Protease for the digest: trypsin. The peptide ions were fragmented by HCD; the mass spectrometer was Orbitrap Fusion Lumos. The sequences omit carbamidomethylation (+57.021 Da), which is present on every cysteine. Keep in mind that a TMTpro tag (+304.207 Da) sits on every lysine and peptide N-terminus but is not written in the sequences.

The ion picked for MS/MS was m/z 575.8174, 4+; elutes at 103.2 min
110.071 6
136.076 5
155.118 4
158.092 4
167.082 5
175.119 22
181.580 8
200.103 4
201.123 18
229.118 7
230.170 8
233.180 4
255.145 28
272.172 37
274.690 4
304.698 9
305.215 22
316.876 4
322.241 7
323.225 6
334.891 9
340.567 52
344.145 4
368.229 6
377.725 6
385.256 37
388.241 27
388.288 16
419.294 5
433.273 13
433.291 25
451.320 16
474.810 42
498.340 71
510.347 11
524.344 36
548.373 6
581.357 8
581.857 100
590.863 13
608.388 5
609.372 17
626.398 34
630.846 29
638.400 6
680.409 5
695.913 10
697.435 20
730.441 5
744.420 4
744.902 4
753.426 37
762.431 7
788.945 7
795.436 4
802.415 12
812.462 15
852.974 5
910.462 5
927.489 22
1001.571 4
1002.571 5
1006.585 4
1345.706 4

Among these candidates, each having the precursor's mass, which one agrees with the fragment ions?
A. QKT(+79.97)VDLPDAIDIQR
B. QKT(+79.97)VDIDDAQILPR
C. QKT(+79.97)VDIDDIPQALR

QKT(+79.97)VDIDDAQILPR, listed as B. How many b and y ions does each candidate match? 5 for A, 13 for B and 9 for C.

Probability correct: 0.99
Ions assigned:
y1-NH3	158.092
y1	175.119
internal AQ	200.103
internal DI-CO	201.123
internal DI	229.118
y2-NH3	255.145
y2	272.172
whole tag	305.215
internal DID	344.145
y3-NH3	368.229
y3	385.256
b1	433.273
b2++	433.291
b3-H3PO4++	474.810
y4	498.340
b4-H3PO4++	524.344
b5-H3PO4++	581.857
y5-NH3	609.372
y5	626.398
b5++	630.846
b6-H3PO4++	638.400
y6-NH3	680.409
b7-H3PO4++	695.913
y6	697.435
b7++	744.902
b8-H3PO4++	753.426
b9-H3PO4++	788.945
y7-NH3	795.436
b8++	802.415
y7	812.462
b10-H3PO4++	852.974
y8-NH3	910.462
y8	927.489